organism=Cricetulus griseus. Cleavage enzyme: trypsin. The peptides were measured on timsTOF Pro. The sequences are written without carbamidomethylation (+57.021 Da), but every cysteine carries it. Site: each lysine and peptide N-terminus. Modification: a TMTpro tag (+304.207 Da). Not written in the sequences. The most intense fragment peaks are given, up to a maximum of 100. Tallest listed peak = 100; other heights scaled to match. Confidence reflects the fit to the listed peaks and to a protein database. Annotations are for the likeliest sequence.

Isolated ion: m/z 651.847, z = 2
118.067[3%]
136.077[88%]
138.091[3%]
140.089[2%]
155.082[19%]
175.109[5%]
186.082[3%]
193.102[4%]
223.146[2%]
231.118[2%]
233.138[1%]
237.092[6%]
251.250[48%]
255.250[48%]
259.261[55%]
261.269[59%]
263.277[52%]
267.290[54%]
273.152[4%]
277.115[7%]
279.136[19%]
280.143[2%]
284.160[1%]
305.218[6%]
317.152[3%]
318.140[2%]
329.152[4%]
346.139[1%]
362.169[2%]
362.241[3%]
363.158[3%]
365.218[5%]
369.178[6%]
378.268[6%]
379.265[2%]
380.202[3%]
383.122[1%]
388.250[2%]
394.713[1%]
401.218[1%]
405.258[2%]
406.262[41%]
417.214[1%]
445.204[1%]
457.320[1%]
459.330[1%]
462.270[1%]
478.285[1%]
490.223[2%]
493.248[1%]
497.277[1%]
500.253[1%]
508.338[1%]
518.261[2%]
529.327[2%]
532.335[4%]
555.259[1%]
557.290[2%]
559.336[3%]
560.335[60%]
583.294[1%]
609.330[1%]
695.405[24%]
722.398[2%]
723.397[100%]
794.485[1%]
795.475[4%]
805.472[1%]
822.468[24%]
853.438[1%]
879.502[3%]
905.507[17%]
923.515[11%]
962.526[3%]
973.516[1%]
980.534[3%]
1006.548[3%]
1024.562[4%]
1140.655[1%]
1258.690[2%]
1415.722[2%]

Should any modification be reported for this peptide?
No modification to report.

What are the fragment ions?
136.08	immonium Y
155.08	PG internal
279.14	y2
362.17	y3-H2O
378.27	a1
406.26	b1
417.21	PGYV internal
518.26	PGYVT internal
560.34	b3
695.41	a4
723.40	b4
822.47	b5
905.51	b6-H2O
923.52	b6
1006.55	b7-H2O
1024.56	b7

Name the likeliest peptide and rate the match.
TPGYVTTPY
P(correct): 98%
Alternative assignments: none

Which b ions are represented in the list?
b1, b3, b4, b5, b6 and b7.

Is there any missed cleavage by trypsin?
No missed sites.